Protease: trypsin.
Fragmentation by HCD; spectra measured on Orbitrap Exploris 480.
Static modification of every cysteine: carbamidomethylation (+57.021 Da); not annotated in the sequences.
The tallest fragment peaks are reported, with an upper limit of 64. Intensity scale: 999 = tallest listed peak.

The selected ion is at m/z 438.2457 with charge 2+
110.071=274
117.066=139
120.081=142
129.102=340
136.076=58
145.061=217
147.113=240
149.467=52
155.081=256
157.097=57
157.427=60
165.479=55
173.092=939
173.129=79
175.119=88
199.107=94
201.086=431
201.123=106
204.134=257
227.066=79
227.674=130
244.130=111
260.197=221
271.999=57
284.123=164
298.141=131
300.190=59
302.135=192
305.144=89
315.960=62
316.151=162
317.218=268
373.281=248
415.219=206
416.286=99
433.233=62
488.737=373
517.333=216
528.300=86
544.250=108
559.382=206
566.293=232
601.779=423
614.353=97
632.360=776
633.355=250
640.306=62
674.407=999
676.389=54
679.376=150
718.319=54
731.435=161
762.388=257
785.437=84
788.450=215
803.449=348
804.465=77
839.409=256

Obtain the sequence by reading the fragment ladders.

The precursor has m/z 438.2457 and charge 2+, which gives a neutral mass of 874.477 Da.

y fragments, read from the C-terminus, starting with one water and one proton (19.018):
y1 147.113: +128.095 = K
y2 204.134: +57.021 = G
y3 317.218: +113.084 = L/I
y4 416.286: +99.068 = V
y5 517.333: +101.047 = T
y6 632.360: +115.027 = D
y7 731.435: +99.075 = V
y8 788.450: +57.015 = G
From the last y ion up to MH+: 87.03 = S

In the b series, reading runs from the N-terminus and begins at a proton (1.007):
b2 145.061: +144.054 = a gap consistent with G + S
b3 244.130: +99.069 = V

SGVDTVLGK, calculated mass 874.476 Da, is the peptide that was matched. The ladders do not distinguish L from I.

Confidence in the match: secure, 99%
Ions assigned:
| m/z | ion |
|---|---|
| 117.066 | a_2+ |
| 129.102 | y_1-H2O+ |
| 145.061 | b_2+ |
| 147.113 | y_1+ |
| 204.134 | y_2+ |
| 244.130 | b_3+ |
| 298.141 | internal VDT-H2O |
| 300.190 | y_3-NH3+ |
| 316.151 | internal VDT |
| 317.218 | y_3+ |
| 415.219 | internal VDTV |
| 416.286 | y_4+ |
| 517.333 | y_5+ |
| 614.353 | y_6-H2O+ |
| 632.360 | y_6+ |
| 731.435 | y_7+ |
| 788.450 | y_8+ |